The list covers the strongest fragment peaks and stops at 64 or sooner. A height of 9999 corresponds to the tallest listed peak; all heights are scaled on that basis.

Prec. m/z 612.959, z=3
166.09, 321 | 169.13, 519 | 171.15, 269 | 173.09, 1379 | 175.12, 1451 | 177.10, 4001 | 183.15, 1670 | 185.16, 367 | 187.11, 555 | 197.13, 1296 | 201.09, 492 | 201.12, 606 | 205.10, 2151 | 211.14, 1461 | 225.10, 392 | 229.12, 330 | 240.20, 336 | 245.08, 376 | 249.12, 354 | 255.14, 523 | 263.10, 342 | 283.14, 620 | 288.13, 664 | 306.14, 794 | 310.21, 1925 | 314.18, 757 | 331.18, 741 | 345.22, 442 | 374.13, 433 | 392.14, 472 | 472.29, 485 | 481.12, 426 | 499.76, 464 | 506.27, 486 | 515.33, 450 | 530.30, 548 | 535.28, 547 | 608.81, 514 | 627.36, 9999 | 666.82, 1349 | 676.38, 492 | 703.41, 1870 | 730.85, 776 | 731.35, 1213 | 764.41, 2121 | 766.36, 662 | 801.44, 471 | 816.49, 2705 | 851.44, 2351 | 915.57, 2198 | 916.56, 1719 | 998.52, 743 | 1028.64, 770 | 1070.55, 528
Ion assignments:
173.09  internal-TA
175.12  y1
177.10  a2
201.09  internal-AE
205.10  b2
225.10  internal-SH
245.08  internal-ED
249.12  internal-FT
263.10  internal-DF
283.14  internal-PGGA
288.13  b3-H2O
306.14  b3
314.18  y7++
345.22  y3
374.13  internal-EDF-H2O
392.14  internal-EDF
499.76  y10++
530.30  y6
535.28  y11++
608.81  y12++
627.36  y7
730.85  y14++
731.35  y14++ M+1
764.41  y8
766.36  y15++
851.44  y9
998.52  y10
ID: GFTAEDFAFSHPGGALGR
Certainty: 0.99
Other contenders: nothing close
PTMs: none | Molecular formula: C83H117N23O25 | Monoisotopic mass: 1835.8591 Da | Intensity explained: 59% | Cleavages seen: 12 of 17 | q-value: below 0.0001 | From protein: Arabinose 5-phosphate isomerase KdsD (kdsD, Q9HVW0) | Species: Pseudomonas aeruginosa | Observed mass: 1835.855 Da

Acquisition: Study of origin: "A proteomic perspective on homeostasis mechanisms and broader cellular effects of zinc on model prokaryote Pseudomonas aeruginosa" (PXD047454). Sample: Pseudomonas aeruginosa PAO1. Sample details: material: cells; medium: M9 minimal medium; time: 16 h (mid-log phase). Protease used: trypsin. The measurements were made on Q Exactive.